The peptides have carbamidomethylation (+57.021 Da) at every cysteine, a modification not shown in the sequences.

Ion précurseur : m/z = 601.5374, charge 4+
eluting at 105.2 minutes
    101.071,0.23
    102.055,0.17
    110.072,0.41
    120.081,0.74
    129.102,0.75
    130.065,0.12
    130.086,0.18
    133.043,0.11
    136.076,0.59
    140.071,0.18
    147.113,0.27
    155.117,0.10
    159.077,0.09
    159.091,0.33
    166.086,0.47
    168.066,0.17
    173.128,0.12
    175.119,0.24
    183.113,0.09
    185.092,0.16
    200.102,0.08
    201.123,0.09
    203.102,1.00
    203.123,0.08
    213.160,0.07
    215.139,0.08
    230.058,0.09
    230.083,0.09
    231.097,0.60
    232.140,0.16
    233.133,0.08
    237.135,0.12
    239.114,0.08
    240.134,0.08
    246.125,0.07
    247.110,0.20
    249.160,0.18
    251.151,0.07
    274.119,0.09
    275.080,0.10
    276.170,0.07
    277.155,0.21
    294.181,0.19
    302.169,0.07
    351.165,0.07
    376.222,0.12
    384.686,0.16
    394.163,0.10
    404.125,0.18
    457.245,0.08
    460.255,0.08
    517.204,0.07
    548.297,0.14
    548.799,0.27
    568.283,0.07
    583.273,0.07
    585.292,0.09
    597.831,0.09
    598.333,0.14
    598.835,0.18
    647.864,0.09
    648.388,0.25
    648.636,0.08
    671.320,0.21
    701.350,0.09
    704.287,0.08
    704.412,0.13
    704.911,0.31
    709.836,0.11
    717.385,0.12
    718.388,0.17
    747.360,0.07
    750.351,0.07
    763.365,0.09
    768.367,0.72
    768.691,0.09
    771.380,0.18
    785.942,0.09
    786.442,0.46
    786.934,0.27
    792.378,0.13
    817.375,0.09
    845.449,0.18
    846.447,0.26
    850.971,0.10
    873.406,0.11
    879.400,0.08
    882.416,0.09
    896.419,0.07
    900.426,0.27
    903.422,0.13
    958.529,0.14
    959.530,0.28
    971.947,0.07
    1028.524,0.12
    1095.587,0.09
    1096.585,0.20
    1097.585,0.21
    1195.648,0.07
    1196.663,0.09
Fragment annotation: [(101.07, "Imm-Q"), (102.06, "Imm-E"), (110.07, "Imm-H"), (120.08, "Imm-F"), (129.10, "y1-H2O"), (130.09, "y1-NH3"), (133.04, "Imm-C(cam)"), (136.08, "Imm-Y"), (147.11, "y1"), (159.09, "Imm-W"), (183.11, "b2-CH4SO"), (247.11, "b2"), (276.17, "y2-H2O"), (277.16, "y2-NH3"), (294.18, "y2"), (457.25, "y3"), (568.28, "y4-NH3"), (585.29, "y4"), (709.84, "y10²⁺"), (768.69, "y17³⁺"), (771.38, "y5"), (882.42, "y6-H2O"), (900.43, "y6"), (903.42, "y13²⁺"), (971.95, "y14²⁺"), (1028.52, "y7")]
Assignment: VM(ox)ITHCNLNEFKEWQYFK, 99%
PTMs: oxidation on M2
From protein: N-acetylgalactosaminyltransferase 7 (Galnt7, Q80VA0)
Taxon: Mus musculus
Observed mass: 2402.120 Da
Likely also present: TEYLVVHLQGSLVEGR, charge 3, m/z 600.66; its peaks: y1 175.12, b2 231.10, y2 232.14, b3 394.16, y7 717.39, y8 845.45, y9 958.53, y10 1095.59

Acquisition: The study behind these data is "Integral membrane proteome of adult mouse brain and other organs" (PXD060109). The sample under study is from Mus musculus. Recorded for this sample: genotype: wild type; material: intestine; extract: integral membrane fraction (carbonate-extracted); time: adult. Proteins were subjected to digestion with trypsin.